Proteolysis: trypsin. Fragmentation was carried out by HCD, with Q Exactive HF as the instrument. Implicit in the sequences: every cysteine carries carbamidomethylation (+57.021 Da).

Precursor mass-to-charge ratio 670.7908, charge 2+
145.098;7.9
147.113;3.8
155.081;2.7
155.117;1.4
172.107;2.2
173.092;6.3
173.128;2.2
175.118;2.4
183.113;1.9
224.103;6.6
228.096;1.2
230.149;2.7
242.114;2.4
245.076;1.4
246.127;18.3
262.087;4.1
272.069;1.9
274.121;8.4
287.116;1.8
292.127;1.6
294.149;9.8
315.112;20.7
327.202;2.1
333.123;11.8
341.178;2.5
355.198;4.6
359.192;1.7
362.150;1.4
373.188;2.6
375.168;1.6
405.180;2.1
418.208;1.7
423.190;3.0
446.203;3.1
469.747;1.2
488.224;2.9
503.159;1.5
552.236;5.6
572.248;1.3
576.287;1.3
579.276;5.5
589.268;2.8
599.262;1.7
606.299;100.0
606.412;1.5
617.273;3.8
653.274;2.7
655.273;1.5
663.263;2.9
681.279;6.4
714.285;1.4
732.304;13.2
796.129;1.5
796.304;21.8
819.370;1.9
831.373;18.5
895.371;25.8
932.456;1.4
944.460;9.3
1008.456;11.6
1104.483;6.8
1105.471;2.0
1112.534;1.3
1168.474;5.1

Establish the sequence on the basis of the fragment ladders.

Precursor neutral mass is 1339.567 Da (m/z 670.7908, charge state 2+).

y series, reading in from the C-terminus, initial value water plus a proton (19.018):
y1 147.113: +128.095 = K
y2 294.149: +147.036 = M(+15.99)
y3 423.190: +129.041 = E
y4 552.236: +129.046 = E
y5 681.279: +129.043 = E
y6 796.304: +115.025 = D
y7 895.371: +99.067 = V
y8 1008.456: +113.085 = L/I
Subtract the last y ion from the whole peptide (MH+): 332.12 = a gap of unknown composition

b series, N-terminal residue first, counted from a proton (1.007):
b2 173.092: +172.085 = a gap (could be A + T, in either order)
b3 333.123: +160.031 = C(+57.02)
b4 446.203: +113.080 = L/I

Sequence with mass gaps: <172.085>CLVDEEEM(ox)K. L stands for leucine or isoleucine, which have the same mass.

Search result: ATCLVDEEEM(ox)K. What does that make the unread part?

172.085 Da is AT, whose residues add up to 172.085.
The whole peptide comes to 1339.564 Da, against 1339.567 measured.

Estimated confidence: near certain
Peak labels:
145.098: a2
147.113: y1
155.081: b2-H2O
173.092: b2
230.149: y2-CH4SO
294.149: y2
315.112: b3-H2O
333.123: b3
359.192: y3-CH4SO
373.188: internal CLV
375.168: internal TCL
405.180: y3-H2O
423.190: y3
446.203: b4
503.159: internal DEEE
552.236: y4
663.263: y5-H2O
681.279: y5
732.304: y6-CH4SO
796.304: y6
831.373: y7-CH4SO
895.371: y7
944.460: y8-CH4SO
1008.456: y8
1104.483: y9-CH4SO